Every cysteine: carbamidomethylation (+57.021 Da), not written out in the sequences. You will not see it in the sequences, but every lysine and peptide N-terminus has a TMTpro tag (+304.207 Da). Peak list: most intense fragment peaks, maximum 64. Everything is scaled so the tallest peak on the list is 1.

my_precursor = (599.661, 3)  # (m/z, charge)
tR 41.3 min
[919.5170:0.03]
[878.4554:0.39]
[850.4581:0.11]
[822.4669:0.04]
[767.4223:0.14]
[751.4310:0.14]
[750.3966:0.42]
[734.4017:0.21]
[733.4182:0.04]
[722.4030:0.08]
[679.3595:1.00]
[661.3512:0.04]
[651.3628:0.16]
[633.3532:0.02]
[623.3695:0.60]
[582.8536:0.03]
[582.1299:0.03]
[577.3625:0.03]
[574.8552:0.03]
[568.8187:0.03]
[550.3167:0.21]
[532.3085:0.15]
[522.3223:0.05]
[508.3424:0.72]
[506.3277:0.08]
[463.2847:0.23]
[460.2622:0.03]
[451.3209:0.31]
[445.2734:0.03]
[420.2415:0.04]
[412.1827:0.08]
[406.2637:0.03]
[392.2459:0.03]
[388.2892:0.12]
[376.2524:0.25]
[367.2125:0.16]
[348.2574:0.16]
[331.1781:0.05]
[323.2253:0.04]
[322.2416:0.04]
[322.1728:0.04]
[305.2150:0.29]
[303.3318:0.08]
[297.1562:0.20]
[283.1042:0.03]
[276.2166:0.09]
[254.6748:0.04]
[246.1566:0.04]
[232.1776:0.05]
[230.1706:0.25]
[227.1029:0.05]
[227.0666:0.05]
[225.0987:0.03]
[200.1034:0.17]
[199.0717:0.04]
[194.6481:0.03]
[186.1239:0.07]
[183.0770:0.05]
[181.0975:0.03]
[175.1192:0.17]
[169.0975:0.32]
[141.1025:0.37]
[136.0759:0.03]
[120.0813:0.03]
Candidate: ASSEAQPAQDGK
Assignment confidence: 99%
Alternative assignments: nothing close
Mods: only the fixed ones
Elemental formula: C63[13C]14H127N17[15N]4O27
Theoretical neutral mass: 1795.9561 Da
Matched intensity: 79%
Backbone bonds with an ion: 11 of 11
From protein: Calcium/calmodulin-dependent protein kinase type IV (Camk4, P13234)
Protein positions: 351-362
Taxon: Rattus norvegicus
Measured neutral mass: 1795.961 Da
What each peak is: 141.1025 = int PA-28 | 169.0975 = int PA | 200.1034 = int AQ | 254.6748 = y2^2+ | 297.1562 = int AQP | 305.2150 = whole tag | 348.2574 = a1 | 367.2125 = y4-18^2+ | 376.2524 = b1 | 412.1827 = int PAQD | 445.2734 = b2-18 | 451.3209 = y1 | 460.2622 = y6^2+ | 463.2847 = b2 | 508.3424 = y2 | 522.3223 = a3 | 532.3085 = b3-18 | 550.3167 = b3 | 623.3695 = y3 | 651.3628 = a4 | 661.3512 = b4-18 | 679.3595 = b4 | 722.4030 = a5 | 733.4182 = y4-18 | 734.4017 = y4-17 | 750.3966 = b5 | 751.4310 = y4 | 822.4669 = y5 | 850.4581 = a6 | 878.4554 = b6 | 919.5170 = y6

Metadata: The analysed material came from Rattus norvegicus. Recorded for this sample: material: whole brain. Enzyme: trypsin. Fragmentation was carried out by HCD, with Orbitrap Fusion as the instrument.